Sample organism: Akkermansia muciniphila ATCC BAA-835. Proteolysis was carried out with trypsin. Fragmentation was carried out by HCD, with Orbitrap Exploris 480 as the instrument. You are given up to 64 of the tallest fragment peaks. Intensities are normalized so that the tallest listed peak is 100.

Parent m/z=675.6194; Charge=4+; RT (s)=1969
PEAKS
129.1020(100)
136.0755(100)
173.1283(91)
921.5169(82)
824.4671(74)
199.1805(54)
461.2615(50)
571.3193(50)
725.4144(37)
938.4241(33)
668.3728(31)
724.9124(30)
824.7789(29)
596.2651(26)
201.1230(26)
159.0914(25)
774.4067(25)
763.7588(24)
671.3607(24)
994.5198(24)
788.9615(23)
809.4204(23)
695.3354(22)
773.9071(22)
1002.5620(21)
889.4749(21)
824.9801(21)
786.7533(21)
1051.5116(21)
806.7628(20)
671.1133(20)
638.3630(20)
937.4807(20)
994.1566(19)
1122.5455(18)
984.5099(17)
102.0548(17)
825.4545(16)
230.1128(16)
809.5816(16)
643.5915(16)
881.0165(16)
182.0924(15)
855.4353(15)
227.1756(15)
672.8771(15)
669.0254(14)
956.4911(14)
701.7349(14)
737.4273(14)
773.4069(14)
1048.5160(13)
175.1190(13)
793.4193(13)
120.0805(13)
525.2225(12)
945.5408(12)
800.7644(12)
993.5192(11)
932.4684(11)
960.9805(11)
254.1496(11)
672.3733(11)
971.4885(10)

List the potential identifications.
1. (-17.03)-QAVEDAVNEIAKITGQKPSVTYARK [90%]

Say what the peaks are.
ion	m/z
imm(E)	102.05
y1-H2O	129.10
imm(Y)	136.08
a3	254.15
y8(2+)	461.26
y5	638.36
y12(2+)	668.37
precursor-H2O(4+)	671.11
precursor-NH3(4+)	671.36
y19(3+)	701.73
y13(2+)	724.91
y20(3+)	725.41
y6	737.43
y21(3+)	763.76
y14(2+)	788.96
y22(3+)	806.76
y7	824.47
y16(2+)	881.02
y8	921.52
y17(2+)	945.54
y18(2+)	1002.56

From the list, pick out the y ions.
y5, y6, y7, y8, y12, y13, y14, y16, y17, y18, y19, y20, y21 and y22.

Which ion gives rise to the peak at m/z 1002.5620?
m/z 1002.5620 is labelled y18(2+), which refers to the last 18 residues (NEIAKITGQKPSVTYARK), charge 2+.